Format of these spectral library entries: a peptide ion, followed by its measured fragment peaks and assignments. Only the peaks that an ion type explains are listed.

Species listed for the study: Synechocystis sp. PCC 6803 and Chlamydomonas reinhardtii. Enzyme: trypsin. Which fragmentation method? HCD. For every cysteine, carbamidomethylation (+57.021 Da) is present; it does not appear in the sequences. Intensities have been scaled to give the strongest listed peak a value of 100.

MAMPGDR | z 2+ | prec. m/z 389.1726
175.090	30 a2
175.119	66 y1
203.085	54 b2
444.220	100 y4
575.264	34 y5
646.295	55 y6
ID confidence: 99%